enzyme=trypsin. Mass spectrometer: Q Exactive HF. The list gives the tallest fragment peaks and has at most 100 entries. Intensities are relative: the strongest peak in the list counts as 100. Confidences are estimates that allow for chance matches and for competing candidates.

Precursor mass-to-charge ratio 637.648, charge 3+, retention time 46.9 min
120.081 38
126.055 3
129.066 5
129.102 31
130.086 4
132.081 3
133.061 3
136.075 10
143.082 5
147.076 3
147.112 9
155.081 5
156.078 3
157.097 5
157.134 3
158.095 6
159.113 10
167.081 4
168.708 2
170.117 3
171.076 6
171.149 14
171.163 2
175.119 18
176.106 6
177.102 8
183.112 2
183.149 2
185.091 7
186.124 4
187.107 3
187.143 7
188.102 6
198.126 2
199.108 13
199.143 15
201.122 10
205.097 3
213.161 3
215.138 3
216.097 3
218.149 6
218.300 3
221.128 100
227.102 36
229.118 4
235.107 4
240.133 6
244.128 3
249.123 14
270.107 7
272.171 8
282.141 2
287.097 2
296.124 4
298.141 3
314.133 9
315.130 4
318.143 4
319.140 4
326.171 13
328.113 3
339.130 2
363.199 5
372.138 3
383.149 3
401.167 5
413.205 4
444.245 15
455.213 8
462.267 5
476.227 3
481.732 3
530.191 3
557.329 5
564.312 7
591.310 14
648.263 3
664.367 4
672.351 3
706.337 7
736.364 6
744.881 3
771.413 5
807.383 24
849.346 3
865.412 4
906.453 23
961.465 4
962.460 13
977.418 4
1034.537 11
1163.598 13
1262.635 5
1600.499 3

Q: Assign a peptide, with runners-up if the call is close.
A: TFSSPEVEKVTDEVTSR, probability 99%

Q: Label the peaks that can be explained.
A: Imm-F (120.081); y1-NH3 (158.095); y1 (175.119); a2 (221.128); b2 (249.123); internal SPE-H2O (296.124); internal SPE (314.133); b3-H2O (318.143); internal PEV (326.171); y3 (363.199); internal SSPE (401.167); internal SPEV (413.205); internal KVTD (444.245); internal PEVE (455.213); y4 (462.267); y5 (591.310); y6 (706.337); y13-NH3++ (736.364); y13++ (744.881); y7 (807.383); y8 (906.453); y10 (1163.598)

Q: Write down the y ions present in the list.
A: y1, y3, y4, y5, y6, y7, y8, y10 and y13.

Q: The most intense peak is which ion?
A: mz=221.128; ion=a2; description=the first 2 residues (TF), charge 1+, minus CO

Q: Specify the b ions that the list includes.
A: b2.